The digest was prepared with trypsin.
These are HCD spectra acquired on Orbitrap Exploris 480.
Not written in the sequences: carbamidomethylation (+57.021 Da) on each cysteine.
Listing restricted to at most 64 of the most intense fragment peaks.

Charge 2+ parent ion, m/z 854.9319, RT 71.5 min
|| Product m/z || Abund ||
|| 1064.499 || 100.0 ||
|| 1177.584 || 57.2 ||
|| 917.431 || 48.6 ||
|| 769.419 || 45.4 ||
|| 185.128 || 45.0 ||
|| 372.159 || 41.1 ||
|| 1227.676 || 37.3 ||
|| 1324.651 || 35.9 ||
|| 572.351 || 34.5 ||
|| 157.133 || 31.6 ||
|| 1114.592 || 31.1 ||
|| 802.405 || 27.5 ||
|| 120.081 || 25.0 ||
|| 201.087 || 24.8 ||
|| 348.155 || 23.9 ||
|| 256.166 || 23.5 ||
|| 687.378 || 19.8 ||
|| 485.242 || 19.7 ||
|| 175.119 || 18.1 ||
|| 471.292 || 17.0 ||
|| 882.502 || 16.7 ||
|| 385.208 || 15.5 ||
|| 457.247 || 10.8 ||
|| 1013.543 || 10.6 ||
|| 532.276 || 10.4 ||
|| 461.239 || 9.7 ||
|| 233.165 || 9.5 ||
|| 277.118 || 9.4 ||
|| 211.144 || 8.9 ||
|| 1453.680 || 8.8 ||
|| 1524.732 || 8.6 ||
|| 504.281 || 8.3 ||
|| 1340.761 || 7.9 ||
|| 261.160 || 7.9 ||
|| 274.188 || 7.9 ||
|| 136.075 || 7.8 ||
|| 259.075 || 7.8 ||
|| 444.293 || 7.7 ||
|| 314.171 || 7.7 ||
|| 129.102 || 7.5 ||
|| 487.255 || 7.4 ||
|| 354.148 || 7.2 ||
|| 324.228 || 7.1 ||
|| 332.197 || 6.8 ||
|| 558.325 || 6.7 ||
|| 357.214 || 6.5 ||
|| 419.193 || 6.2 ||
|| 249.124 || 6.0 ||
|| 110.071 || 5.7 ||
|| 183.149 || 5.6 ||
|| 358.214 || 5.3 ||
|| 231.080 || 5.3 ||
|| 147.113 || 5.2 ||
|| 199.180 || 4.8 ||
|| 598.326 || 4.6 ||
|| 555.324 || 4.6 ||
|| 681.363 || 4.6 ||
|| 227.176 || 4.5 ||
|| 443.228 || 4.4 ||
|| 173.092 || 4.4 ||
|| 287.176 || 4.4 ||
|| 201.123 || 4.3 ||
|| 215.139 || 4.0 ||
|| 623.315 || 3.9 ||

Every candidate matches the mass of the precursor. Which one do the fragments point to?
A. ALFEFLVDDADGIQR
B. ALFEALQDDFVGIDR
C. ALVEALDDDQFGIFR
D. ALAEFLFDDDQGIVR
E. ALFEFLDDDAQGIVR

D - ALAEFLFDDDQGIVR.

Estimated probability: 99%
Explained peaks: 120.081 F immonium | 157.133 a2 | 173.092 int AE-CO | 175.119 y1 | 185.128 b2 | 201.087 int AE | 233.165 int FL-CO | 249.124 int EF-CO | 256.166 b3 | 261.160 int FL | 274.188 y2 | 277.118 int EF | 314.171 int LAE | 348.155 int AEF | 357.214 a4 | 385.208 b4 | 444.293 y4 | 461.239 int LAEF | 504.281 a5 | 532.276 b5 | 555.324 y5-NH3 | 572.351 y5 | 687.378 y6 | 802.405 y7 | 917.431 y8 | 1064.499 y9 | 1177.584 y10 | 1324.651 y11 | 1524.732 y13